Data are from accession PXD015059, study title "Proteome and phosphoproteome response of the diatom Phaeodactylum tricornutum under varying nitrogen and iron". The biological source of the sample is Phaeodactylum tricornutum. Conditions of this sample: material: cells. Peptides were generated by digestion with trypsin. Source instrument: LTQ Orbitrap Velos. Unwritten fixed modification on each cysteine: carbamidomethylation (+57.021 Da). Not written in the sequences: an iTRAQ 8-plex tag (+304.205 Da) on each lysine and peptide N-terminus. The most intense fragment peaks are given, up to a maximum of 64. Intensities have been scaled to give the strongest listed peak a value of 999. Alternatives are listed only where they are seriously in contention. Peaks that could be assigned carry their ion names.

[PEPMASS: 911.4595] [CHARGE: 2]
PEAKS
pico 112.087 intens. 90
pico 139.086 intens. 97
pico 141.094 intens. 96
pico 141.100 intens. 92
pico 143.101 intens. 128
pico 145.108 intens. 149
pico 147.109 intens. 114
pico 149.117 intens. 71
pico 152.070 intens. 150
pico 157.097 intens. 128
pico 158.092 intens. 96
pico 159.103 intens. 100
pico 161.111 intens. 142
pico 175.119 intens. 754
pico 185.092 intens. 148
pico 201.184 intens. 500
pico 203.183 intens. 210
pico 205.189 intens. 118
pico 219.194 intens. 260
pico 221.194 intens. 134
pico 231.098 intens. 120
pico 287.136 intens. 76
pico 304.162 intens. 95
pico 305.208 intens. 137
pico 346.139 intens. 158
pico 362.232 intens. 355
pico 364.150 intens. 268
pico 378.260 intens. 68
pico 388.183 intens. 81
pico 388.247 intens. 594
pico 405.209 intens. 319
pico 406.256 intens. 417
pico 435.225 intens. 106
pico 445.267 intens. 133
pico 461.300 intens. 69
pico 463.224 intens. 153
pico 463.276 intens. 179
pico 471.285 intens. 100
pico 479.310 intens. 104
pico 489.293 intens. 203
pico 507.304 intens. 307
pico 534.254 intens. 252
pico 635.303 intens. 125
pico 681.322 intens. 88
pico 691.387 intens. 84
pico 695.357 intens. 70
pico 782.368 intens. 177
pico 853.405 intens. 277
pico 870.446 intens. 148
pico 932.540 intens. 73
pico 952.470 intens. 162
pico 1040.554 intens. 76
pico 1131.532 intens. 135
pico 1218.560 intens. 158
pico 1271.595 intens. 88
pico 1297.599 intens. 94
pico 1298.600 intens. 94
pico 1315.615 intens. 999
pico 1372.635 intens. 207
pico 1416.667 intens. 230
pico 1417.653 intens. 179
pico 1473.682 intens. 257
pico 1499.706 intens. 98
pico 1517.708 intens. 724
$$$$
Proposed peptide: unidentified
Precursor neutral mass: 1820.904 Da